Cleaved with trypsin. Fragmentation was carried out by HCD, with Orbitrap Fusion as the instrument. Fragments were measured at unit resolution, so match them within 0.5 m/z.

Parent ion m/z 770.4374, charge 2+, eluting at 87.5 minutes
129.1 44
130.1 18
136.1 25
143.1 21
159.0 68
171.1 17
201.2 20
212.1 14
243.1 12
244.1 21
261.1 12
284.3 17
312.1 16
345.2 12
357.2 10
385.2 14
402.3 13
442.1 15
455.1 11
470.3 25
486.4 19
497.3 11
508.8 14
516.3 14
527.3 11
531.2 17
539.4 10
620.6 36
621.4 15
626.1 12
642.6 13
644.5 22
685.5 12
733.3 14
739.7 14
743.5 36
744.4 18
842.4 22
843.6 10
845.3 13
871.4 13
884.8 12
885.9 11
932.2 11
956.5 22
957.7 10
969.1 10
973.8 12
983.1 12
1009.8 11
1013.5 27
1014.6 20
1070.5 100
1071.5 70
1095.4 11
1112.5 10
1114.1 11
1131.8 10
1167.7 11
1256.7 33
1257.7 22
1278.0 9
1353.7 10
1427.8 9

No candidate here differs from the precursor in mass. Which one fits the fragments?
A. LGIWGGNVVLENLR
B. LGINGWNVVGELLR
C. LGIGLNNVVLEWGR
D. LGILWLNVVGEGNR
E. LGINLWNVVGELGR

The answer is A. Number of matched b and y ions: 15 for A, 5 for B, 5 for C, 5 for D and 8 for E.

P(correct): 0.99
Peaks accounted for: a2 143.1, imm. W 159.0, b2 171.1, b3 284.3, y3-NH3 385.2, y3 402.3, b4 470.3, b5 527.3, y4 531.2, y12++ 685.5, y6 743.5, y6 13C 744.4, y7 842.4, y7 13C 843.6, y8 956.5, y8 13C 957.7, y9 1013.5, y9 13C 1014.6, y10 1070.5, y10 13C 1071.5, y11 1256.7, y11 13C 1257.7